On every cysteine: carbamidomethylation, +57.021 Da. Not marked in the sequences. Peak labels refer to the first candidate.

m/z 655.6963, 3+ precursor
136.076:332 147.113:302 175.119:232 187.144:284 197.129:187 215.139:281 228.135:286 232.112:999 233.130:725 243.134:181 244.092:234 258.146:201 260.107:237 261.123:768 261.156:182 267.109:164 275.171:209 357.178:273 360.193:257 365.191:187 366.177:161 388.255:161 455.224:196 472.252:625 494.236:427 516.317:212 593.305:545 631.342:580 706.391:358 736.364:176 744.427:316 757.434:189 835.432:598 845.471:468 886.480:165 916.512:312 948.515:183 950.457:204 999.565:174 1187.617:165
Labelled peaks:
- y1 +K, 147.113
- y2 +Q, 275.171
- y3 +L, 388.255
- y4 +Q, 516.317
- y5 +D, 631.342
- y6 +I, 744.427
- y7 +T, 845.471
- y8 +A, 916.512
- b2 +VQ, 228.135
- b3 +H, 365.191
- b4 +E, 494.236
- b5 +V, 593.305
- b6 +I, 706.391
- b7 +E, 835.432
- b8 +L, 948.515
- y2-NH3, 258.146
- internal LT-CO, 187.144
- internal LT-H2O, 197.129
- internal LT, 215.139
- internal IE, 243.134
- internal DQ, 244.092
- internal HE, 267.109
- internal IDQ, 357.178
- internal HEV, 366.177
Putative peptide: VQHEVIELTATIDQLQK
Reliability: 0.99
Not ruled out: none
PTMs: none; Formula: C86H145N23O29; Error: +4.7 ppm; Matched intensity: 56%; Bonds covered: 15 of 16; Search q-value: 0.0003; Protein's organism: Caenorhabditis elegans; Measured neutral mass: 1964.067 Da

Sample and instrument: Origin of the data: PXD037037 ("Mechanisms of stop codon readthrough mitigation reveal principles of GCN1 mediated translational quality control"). Species listed for the study: Caenorhabditis elegans and Homo sapiens. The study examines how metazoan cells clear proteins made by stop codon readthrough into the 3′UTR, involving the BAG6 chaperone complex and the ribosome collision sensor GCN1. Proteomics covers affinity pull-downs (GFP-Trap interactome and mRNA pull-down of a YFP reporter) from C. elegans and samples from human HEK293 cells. Protein cleavage by trypsin. How were the spectra acquired? On Q Exactive HF, using HCD.